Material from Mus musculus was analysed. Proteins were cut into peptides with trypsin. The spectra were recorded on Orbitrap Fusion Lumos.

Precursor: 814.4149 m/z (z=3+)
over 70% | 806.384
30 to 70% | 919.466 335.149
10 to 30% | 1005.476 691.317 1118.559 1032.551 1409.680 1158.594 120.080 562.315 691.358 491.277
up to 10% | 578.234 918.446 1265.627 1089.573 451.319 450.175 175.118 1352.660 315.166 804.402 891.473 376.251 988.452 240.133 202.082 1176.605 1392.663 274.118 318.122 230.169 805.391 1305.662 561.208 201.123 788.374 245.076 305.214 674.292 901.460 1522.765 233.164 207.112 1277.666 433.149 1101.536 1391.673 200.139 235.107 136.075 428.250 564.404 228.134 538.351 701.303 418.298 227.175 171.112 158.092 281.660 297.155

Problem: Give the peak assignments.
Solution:
| m/z | ion |
|---|---|
| 120.080 | immonium F |
| 158.092 | y1-17 |
| 171.112 | internal-LG |
| 175.118 | y1 |
| 200.139 | internal-NI-28 |
| 201.123 | internal-LS |
| 202.082 | internal-SN |
| 207.112 | internal-SF-28 |
| 227.175 | internal-LL |
| 228.134 | internal-NI |
| 235.107 | internal-SF |
| 245.076 | internal-ED |
| 297.155 | internal-LSN-18 |
| 305.214 | cleaved tag |
| 315.166 | internal-LSN |
| 318.122 | y2-17 |
| 335.149 | y2 |
| 376.251 | b1 |
| 428.250 | internal-LSNI |
| 433.149 | y3-17 |
| 450.175 | y3 |
| 491.277 | b2 |
| 561.208 | y4-17 |
| 562.315 | b3 |
| 578.234 | y4 |
| 674.292 | y5-17 |
| 691.317 | y5 |
| 691.358 | b4 |
| 788.374 | b5-18 |
| 804.402 | y6 |
| 806.384 | b5 |
| 891.473 | a6 |
| 901.460 | b6-18 |
| 918.446 | y7 |
| 919.466 | b6 |
| 988.452 | y8-17 |
| 1005.476 | y8 |
| 1032.551 | b7 |
| 1089.573 | b8 |
| 1101.536 | y9-17 |
| 1118.559 | y9 |
| 1158.594 | b9-18 |
| 1176.605 | b9 |
| 1265.627 | y10 |
| 1305.662 | b10-18 |
| 1352.660 | y11 |
| 1391.673 | y12-18 |
| 1392.663 | y12-17 |
| 1409.680 | y12 |
| 1522.765 | y13 |

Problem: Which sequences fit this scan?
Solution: [+304.2071]-ADAEDLLGSFLSNILQDC[+57.0215]R
Chance of being right: 0.99

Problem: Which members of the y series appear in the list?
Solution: y1, y2, y3, y4, y5, y6, y7, y8, y9, y10, y11, y12 and y13.